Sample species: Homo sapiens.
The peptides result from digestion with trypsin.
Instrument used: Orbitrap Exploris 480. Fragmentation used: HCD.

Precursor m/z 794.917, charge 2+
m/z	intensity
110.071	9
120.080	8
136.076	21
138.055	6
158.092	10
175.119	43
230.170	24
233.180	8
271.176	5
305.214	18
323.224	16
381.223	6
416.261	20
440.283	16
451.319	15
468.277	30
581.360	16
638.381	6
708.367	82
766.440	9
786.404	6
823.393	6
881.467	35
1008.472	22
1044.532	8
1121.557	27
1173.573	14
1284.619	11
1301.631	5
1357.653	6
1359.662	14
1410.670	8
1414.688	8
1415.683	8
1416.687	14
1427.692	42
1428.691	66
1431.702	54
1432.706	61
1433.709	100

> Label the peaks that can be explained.
y1 +R 175.119, y3 +QL 416.261, y5 +YE 708.367, y6 +D 823.393, y8 +GQ 1008.472, y9 +L 1121.557, b1 +(tmtpro)-Y 468.277, b2 +L 581.360, b3 +G 638.381, b4 +Q 766.440, b5 +D 881.467, b6 +Y 1044.532, b7 +E 1173.573, b8 +Q 1301.631, y1-NH3 158.092, y2-NH3 271.176, a1 440.283, p-NH3 2+ 786.404, immonium Y 136.076, intact tag 305.214

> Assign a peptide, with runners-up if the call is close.
1) (tmtpro)-YLGQDYEQLR (99%)

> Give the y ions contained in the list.
y1, y3, y5, y6, y8 and y9.

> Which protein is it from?
Calpain-1 catalytic subunit (CAPN1, P07384), residues 37 to 46.